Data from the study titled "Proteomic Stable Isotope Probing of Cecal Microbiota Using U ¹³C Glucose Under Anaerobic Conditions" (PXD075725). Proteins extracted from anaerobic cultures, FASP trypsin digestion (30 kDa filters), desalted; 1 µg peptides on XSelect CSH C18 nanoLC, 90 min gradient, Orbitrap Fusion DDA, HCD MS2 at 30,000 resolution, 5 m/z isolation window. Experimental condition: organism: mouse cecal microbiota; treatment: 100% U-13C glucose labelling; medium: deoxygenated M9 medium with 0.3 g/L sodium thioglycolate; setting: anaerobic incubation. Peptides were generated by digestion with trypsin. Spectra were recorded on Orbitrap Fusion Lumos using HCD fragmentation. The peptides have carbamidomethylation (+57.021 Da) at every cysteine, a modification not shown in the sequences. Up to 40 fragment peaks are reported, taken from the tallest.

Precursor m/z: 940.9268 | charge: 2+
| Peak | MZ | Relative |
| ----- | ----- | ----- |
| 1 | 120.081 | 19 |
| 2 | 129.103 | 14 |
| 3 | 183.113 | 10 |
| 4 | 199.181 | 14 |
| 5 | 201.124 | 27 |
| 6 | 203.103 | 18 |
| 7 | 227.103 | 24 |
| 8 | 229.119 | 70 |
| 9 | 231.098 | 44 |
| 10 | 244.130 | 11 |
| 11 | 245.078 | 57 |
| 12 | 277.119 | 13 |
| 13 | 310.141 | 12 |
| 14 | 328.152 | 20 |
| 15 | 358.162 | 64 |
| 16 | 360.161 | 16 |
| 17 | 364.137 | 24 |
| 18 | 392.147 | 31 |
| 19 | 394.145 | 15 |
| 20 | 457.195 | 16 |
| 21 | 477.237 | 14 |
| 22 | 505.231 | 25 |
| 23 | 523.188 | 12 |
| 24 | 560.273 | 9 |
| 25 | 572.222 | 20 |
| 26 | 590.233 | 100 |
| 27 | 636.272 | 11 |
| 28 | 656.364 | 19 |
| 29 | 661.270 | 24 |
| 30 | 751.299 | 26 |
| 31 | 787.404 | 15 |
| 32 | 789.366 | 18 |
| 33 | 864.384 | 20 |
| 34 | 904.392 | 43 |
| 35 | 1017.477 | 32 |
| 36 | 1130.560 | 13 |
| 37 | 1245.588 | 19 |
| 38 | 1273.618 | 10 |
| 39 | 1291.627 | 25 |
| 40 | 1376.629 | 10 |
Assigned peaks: 120.08 imm. F, 201.12 a(2), 203.10 int(ET-CO), 227.10 int(PE), 229.12 b(2), 231.10 int(ET), 244.13 int(DK), 245.08 y(2)-H2O, 277.12 int(EF), 310.14 int(PET-H2O), 328.15 int(PET), 358.16 b(3), 360.16 int(MDL), 364.14 y(3), 392.15 int(DEF), 394.15 int(FMD), 457.20 int(PETE), 477.24 a(4), 505.23 b(4), 523.19 int(DEFM), 572.22 y(5)-H2O, 590.23 y(5), 636.27 b(5), 661.27 y(6), 751.30 b(6), 789.37 y(7), 864.38 b(7), 904.39 y(8), 1017.48 y(9), 1130.56 y(10), 1245.59 y(11), 1273.62 b(11)-H2O, 1291.63 b(11), 1376.63 y(12)
Top candidate: LDEFMDLIDKAPETED (0.99)
Modified residues: none
Elemental formula: C81H125N17O32S
Theoretical neutral mass: 1879.8397 Da
Share of listed intensity explained: 92%
Bonds covered: 11 of 15
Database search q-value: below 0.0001
Neutral mass: 1879.839 Da